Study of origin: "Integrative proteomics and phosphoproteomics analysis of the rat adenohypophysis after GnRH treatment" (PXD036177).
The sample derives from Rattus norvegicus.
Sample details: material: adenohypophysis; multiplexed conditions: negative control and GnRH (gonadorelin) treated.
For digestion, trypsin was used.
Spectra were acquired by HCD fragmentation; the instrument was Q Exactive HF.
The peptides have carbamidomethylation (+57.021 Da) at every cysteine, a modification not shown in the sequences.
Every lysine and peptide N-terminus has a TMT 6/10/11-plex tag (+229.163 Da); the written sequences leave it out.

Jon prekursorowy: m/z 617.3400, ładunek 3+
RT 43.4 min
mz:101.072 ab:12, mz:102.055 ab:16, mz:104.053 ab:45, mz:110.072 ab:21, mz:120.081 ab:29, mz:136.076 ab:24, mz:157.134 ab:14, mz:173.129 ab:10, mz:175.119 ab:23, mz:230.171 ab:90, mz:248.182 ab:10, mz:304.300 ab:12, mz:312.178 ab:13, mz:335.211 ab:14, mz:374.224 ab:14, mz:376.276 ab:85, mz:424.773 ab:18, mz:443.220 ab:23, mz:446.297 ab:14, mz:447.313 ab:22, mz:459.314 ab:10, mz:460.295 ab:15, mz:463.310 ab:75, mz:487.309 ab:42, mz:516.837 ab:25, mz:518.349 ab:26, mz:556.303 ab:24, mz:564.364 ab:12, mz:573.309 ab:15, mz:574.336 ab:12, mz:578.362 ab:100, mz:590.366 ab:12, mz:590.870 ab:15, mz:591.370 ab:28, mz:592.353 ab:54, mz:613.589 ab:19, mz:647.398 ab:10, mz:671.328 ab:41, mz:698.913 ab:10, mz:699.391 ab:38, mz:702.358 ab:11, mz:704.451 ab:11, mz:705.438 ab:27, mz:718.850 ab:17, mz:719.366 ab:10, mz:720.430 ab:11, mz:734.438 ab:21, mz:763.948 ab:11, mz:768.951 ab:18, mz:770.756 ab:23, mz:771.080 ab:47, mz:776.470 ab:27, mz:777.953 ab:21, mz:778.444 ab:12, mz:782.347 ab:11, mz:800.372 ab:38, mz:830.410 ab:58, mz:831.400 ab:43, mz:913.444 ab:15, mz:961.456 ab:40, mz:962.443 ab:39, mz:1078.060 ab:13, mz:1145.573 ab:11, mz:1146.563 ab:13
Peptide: EVDEQMLAIQ[Deamidated]SK (prob. 0.98)
Modifications: deamidation on Q10
Matched intensity: 35%
Bond coverage: 9 of 11
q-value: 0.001
Measured neutral mass: 1848.998 Da
Stretches of unproven order: E1-D3
Ion assignments: 101.072: immonium Q | 102.055: immonium E | 104.053: immonium M | 230.171: intact tag | 376.276: y1 | 463.310: y2 | 573.309: b3 | 574.336: y3-H2O | 592.353: y3 | 702.358: b4 | 705.438: y4 | 776.470: y5 | 830.410: b5 | 961.456: b6 | 1145.573: b8